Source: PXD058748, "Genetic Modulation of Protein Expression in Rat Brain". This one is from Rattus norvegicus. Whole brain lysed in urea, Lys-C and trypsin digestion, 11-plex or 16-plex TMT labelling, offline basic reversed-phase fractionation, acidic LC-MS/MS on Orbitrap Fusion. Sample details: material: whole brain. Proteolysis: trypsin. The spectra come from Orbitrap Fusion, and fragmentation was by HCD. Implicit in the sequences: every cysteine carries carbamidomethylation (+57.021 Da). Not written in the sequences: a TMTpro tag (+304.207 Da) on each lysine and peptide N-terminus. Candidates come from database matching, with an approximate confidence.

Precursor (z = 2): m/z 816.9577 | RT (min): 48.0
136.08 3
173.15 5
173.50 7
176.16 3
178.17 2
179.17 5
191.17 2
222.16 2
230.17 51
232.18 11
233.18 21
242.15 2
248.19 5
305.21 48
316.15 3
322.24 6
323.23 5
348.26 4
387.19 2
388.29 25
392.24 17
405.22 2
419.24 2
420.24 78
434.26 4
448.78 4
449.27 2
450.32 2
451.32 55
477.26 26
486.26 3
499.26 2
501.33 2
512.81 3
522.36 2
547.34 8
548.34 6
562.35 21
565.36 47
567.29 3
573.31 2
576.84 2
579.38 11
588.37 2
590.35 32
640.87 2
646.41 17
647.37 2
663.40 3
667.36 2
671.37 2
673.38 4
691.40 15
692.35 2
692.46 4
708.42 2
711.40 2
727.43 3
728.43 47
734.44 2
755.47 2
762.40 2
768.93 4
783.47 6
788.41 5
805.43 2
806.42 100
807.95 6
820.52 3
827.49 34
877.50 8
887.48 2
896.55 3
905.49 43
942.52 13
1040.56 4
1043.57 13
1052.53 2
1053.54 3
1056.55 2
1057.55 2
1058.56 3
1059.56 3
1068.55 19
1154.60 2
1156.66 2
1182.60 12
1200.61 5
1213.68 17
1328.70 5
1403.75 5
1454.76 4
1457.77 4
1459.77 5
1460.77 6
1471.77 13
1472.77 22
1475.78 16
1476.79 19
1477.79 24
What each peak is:
| m/z | ion |
|---|---|
| 451.32 | y1 +K |
| 565.36 | y2 +N |
| 728.43 | y3 +Y |
| 827.49 | y4 +V |
| 942.52 | y5 +D |
| 1043.57 | y6 +T |
| 1156.66 | y7 +L |
| 1213.68 | y8 +G |
| 420.24 | b1 +D |
| 477.26 | b2 +G |
| 590.35 | b3 +L |
| 691.40 | b4 +T |
| 806.42 | b5 +D |
| 905.49 | b6 +V |
| 1068.55 | b7 +Y |
| 1182.60 | b8 +N |
| 548.34 | y2-NH3 |
| 711.40 | y3-NH3 |
| 673.38 | b4-H2O |
| 788.41 | b5-H2O |
| 887.48 | b6-H2O |
| 449.27 | a2 |
| 562.35 | a3 |
| 663.40 | a4 |
| 877.50 | a6 |
| 1040.56 | a7 |
| 1154.60 | a8 |
| 807.95 | parent-H2O^2 |
| 316.15 | internal-TDV |
| 387.19 | internal-GLTD |
| 136.08 | immonium Y |
| 305.21 | tag ion |
Call: DGLTDVYNK
Confidence: 99%
Modified residues: only the fixed ones; Monoisotopic mass: 1631.9016 Da; Mass error: -0.4 ppm; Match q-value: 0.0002; From protein: Acetyl-CoA acetyltransferase, mitochondrial (Acat1, P17764); Taxon: Rattus norvegicus; Order taken from the database: none